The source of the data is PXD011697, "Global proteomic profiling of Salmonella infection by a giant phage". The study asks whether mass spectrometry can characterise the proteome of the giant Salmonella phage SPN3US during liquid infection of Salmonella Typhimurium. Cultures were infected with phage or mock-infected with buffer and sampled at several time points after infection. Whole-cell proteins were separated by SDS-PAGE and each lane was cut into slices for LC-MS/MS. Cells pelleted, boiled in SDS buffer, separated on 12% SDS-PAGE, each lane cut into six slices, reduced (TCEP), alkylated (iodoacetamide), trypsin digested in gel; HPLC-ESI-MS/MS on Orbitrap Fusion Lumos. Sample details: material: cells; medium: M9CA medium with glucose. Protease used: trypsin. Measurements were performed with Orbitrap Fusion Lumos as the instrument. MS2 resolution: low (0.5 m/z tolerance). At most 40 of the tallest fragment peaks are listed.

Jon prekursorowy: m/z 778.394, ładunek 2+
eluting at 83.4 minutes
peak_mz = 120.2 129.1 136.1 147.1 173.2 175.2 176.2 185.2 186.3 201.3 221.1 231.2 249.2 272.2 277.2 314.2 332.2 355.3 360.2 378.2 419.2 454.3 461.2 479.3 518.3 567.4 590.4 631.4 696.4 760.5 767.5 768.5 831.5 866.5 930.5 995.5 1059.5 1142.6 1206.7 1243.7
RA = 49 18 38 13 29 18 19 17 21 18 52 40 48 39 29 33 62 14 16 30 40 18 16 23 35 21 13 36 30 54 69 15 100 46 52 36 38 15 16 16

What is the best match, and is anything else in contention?
1) FTTFEVAELVM[Oxidation]PR (prob. 99%)

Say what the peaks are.
y1 at 175.2 | a2 at 221.1 | b2-18 at 231.2 | b2 at 249.2 | y2 at 272.2 | b3-18 at 332.2 | y3 at 419.2 | b4-18 at 479.3 | y4 at 518.3 | y5 at 631.4 | y6 at 760.5 | y7 at 831.5 | y8 at 930.5 | y9 at 1059.5 | y10 at 1206.7

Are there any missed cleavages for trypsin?
There are none.

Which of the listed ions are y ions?
y1, y2, y3, y4, y5, y6, y7, y8, y9 and y10.

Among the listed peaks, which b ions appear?
b2.